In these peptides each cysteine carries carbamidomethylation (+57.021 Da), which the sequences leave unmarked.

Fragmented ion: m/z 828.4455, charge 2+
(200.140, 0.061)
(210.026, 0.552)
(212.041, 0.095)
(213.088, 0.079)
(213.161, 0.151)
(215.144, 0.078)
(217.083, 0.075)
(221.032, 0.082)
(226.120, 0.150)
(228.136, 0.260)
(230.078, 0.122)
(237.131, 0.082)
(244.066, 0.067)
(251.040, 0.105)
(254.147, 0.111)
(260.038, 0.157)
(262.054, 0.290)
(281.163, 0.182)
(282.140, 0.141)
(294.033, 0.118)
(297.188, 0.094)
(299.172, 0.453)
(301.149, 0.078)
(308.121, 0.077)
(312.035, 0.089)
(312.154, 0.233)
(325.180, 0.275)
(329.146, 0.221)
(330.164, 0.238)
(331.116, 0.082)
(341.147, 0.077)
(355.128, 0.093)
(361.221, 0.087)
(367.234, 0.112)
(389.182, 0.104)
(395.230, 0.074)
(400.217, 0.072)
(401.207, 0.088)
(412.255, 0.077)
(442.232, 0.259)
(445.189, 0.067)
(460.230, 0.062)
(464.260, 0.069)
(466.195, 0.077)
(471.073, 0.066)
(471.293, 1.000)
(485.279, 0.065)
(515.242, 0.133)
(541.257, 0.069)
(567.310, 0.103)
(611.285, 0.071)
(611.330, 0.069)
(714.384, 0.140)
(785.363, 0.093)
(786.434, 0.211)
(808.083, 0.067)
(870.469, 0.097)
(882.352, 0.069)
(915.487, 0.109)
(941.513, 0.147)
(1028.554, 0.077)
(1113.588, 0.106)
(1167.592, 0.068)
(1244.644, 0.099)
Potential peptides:
  QVALSEIESLDPGAVK: 90%
Formula: C72H122N18O26; Calculated mass: 1654.8778 Da; Precursor error: -0.8 ppm; Bonds covered: 7 of 15; Observed mass: 1654.876 Da
Peak identities:
(200.140, 0.061) <a2>
(210.026, 0.552) <unassigned>
(212.041, 0.095) <unassigned>
(213.088, 0.079) <unassigned>
(213.161, 0.151) <unassigned>
(215.144, 0.078) <unassigned>
(217.083, 0.075) <unassigned>
(221.032, 0.082) <unassigned>
(226.120, 0.150) <internal PGA>
(228.136, 0.260) <b2>
(230.078, 0.122) <unassigned>
(237.131, 0.082) <unassigned>
(244.066, 0.067) <unassigned>
(251.040, 0.105) <unassigned>
(254.147, 0.111) <unassigned>
(260.038, 0.157) <unassigned>
(262.054, 0.290) <unassigned>
(281.163, 0.182) <b3-H2O>
(282.140, 0.141) <b3-NH3>
(294.033, 0.118) <unassigned>
(297.188, 0.094) <unassigned>
(299.172, 0.453) <b3>
(301.149, 0.078) <unassigned>
(308.121, 0.077) <unassigned>
(312.035, 0.089) <unassigned>
(312.154, 0.233) <internal LSE-H2O>
(325.180, 0.275) <unassigned>
(329.146, 0.221) <unassigned>
(330.164, 0.238) <internal LSE>
(331.116, 0.082) <unassigned>
(341.147, 0.077) <internal DPGA>
(355.128, 0.093) <unassigned>
(361.221, 0.087) <unassigned>
(367.234, 0.112) <unassigned>
(389.182, 0.104) <unassigned>
(395.230, 0.074) <b4-NH3>
(400.217, 0.072) <unassigned>
(401.207, 0.088) <unassigned>
(412.255, 0.077) <b4>
(442.232, 0.259) <unassigned>
(445.189, 0.067) <unassigned>
(460.230, 0.062) <unassigned>
(464.260, 0.069) <unassigned>
(466.195, 0.077) <unassigned>
(471.073, 0.066) <unassigned>
(471.293, 1.000) <y5>
(485.279, 0.065) <unassigned>
(515.242, 0.133) <unassigned>
(541.257, 0.069) <unassigned>
(567.310, 0.103) <unassigned>
(611.285, 0.071) <unassigned>
(611.330, 0.069) <unassigned>
(714.384, 0.140) <unassigned>
(785.363, 0.093) <unassigned>
(786.434, 0.211) <y8>
(808.083, 0.067) <unassigned>
(870.469, 0.097) <b8>
(882.352, 0.069) <unassigned>
(915.487, 0.109) <y9>
(941.513, 0.147) <unassigned>
(1028.554, 0.077) <y10>
(1113.588, 0.106) <unassigned>
(1167.592, 0.068) <b11-H2O>
(1244.644, 0.099) <y12>

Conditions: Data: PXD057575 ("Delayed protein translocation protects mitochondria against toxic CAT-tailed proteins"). Sample from Saccharomyces cerevisiae. Experimental condition: material: cells; treatment: GFP-Trap pull-down of NS-mtGFP; medium: SLac-Ura with 0.5% galactose; time: 20 h growth; extract: on-bead tryptic digest. The digesting enzyme was trypsin. What were the spectra measured on? impact II. Charge deconvolution was applied to those fragments whose charge was readable.